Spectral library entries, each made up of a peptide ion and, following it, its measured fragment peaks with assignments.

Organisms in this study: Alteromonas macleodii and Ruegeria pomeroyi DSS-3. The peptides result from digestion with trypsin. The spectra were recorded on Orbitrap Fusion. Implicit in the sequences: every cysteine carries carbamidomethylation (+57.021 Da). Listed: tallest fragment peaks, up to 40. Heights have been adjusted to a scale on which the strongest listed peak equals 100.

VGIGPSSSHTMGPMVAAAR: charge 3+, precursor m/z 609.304
```
    157.097 = 18 b2
    169.133 = 18
    171.113 = 23 GI internal
    175.119 = 53 y1
    197.128 = 17
    215.138 = 13
    265.118 = 51
    293.113 = 100
    388.230 = 30 y4
    424.740 = 24
    464.261 = 19
    487.299 = 18 y5
    489.263 = 17
    562.280 = 14 y11-18(2+)
    591.295 = 19
    600.290 = 13
    629.361 = 62
    658.351 = 22
    670.365 = 13
    698.355 = 18
    714.342 = 24
    715.394 = 26 y7
    750.357 = 26 y15(2+)
    756.389 = 14
    769.863 = 16 y16-18(2+)
    770.365 = 21 y16-18(2+) 13C
    772.412 = 54 y8
    778.869 = 52 y16(2+)
    779.369 = 55 y16(2+) 13C
    794.917 = 16
    801.421 = 30
    825.482 = 54
    863.918 = 14 y18(2+)
    903.453 = 39 y9
    956.370 = 14
    960.486 = 18
    967.483 = 16
    1004.499 = 45 y10
    1117.528 = 16
    1141.548 = 17 y11
```
Chance of being right: 99%

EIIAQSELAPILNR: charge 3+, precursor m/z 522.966
```
    157.133 = 8 IA-28 internal
    158.092 = 5 y1-17
    159.091 = 11
    175.119 = 27 y1
    183.149 = 20 PI-28 internal
    185.128 = 7 IA internal
    187.107 = 5
    187.144 = 9
    197.128 = 11
    199.071 = 6 SE-18 internal
    199.180 = 5
    200.103 = 8 AQ internal
    211.144 = 13 PI internal
    215.139 = 26 a2
    217.081 = 5 SE internal
    243.133 = 12 b2
    272.135 = 7 y2-17
    306.695 = 33 y5(2+)
    313.186 = 7 IAQ internal
    330.165 = 5 SEL internal
    338.208 = 16 b3-18
    345.223 = 5
    356.218 = 6 b3
    385.218 = 6 y3-17
    398.165 = 5
    402.246 = 32 y3
    409.243 = 9 b4-18
    441.197 = 6
    495.833 = 20
    515.330 = 21 y4
    574.819 = 5
    595.357 = 6 y5-17
    612.382 = 100 y5
    615.355 = 7
    625.320 = 5 b6-17
    683.420 = 17 y6
    692.348 = 5
    752.418 = 8
    753.401 = 5
    796.505 = 10 y7
```
Chance of being right: 99%